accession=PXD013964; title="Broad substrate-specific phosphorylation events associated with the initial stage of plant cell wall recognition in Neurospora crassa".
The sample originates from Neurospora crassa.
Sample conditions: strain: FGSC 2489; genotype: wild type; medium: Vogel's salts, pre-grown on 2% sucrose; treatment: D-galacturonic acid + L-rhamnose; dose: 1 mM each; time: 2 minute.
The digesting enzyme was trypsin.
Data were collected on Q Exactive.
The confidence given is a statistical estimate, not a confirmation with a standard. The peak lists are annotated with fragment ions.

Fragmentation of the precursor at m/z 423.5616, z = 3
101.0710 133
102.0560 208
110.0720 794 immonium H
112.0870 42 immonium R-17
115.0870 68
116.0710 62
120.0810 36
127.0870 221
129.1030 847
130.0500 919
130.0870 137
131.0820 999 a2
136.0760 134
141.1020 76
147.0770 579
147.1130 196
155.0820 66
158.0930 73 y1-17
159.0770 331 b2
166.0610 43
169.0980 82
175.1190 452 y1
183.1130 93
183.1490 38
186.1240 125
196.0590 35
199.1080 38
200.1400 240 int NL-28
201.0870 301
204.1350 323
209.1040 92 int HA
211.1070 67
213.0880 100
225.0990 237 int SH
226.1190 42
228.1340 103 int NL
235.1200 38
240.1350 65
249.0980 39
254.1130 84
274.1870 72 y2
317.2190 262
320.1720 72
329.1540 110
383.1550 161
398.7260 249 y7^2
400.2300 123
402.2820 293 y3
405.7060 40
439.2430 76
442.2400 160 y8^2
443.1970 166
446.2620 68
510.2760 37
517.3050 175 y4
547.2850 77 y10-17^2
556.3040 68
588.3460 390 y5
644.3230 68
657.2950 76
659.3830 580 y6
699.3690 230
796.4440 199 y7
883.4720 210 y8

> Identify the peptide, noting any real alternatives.
#1 SANLSHAADKVR - confident

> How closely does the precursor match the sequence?
By calculation the m/z is 423.5617, which means an error of -0.3 ppm.

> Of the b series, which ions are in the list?
b2.

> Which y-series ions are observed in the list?
y1, y2, y3, y4, y5, y6, y7 and y8.